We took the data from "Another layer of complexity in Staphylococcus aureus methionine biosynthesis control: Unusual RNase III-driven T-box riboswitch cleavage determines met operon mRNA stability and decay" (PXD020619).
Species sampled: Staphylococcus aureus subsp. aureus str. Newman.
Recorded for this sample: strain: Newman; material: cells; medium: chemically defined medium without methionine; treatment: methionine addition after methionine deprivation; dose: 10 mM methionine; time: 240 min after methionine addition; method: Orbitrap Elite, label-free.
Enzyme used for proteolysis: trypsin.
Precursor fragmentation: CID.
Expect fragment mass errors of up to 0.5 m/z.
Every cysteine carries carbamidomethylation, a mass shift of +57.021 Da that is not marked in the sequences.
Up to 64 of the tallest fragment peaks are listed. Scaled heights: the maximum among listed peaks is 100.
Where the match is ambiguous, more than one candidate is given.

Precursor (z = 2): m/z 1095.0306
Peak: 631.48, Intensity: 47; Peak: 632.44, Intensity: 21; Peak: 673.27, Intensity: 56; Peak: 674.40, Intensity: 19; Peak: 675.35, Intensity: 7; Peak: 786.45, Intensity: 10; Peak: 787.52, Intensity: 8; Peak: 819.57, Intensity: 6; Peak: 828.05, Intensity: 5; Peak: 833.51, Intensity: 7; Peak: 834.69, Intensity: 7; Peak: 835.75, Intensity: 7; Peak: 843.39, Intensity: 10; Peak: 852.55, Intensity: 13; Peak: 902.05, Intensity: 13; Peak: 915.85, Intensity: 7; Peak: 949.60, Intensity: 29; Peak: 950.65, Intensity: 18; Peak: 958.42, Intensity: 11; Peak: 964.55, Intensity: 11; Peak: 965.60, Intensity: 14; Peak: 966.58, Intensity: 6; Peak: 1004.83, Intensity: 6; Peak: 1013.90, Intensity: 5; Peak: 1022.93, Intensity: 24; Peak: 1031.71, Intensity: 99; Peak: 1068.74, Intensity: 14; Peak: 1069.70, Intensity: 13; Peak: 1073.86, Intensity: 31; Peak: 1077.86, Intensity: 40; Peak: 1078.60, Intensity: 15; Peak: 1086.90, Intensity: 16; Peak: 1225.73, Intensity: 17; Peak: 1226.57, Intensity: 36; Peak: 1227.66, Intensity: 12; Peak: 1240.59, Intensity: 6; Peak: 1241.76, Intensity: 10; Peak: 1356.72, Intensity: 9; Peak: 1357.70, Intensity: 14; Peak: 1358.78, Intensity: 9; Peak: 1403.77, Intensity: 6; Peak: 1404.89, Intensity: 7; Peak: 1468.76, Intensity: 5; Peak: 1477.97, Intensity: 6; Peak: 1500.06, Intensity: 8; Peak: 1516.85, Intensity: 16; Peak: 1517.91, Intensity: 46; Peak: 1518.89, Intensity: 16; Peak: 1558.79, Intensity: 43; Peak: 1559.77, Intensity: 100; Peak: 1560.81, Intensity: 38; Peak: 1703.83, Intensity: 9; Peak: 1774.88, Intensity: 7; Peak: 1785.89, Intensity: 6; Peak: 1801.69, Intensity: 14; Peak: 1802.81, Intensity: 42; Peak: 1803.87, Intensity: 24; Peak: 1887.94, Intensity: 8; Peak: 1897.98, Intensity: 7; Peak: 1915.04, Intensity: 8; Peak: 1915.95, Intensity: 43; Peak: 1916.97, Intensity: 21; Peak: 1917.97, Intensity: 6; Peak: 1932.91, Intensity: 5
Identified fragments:
mz,ion
631.48,y6
833.51,y8 +SD
964.55,y9 +M
1240.59,y11 +FE
1403.77,y12 +Y
1516.85,y13 +L
1802.81,y16 +GND
902.05,y16++
673.27,b6
786.45,b7 +L
949.60,b8 +Y
1225.73,b10 +FE
1356.72,b11 +M
1558.79,b13 +SD
1801.69,b16 +SGV
1785.89,y16-NH3
1078.60,b9-H2O
1897.98,b17-NH3
1086.90,p-NH3++
632.44,y6 isotope
674.40,b6 isotope
950.65,b8 isotope
1803.87,y16 isotope
Best hit: TREGNDLYFEMSDSGVIKK, 99%
Mods: none
Molecular formula: C94H149N25O33S
Precursor mass error: -0.2 ppm
Explained intensity: 38%
Cleavages seen: 8 of 18
Protein match: ATP synthase subunit beta (atpD, A6QIU7)
Taxon: Staphylococcus aureus
Measured neutral mass: 2188.047 Da
Stretches of unproven order: T1-E3, G4-D6, F9-E10, S12-D13, S14-V16, I17-K19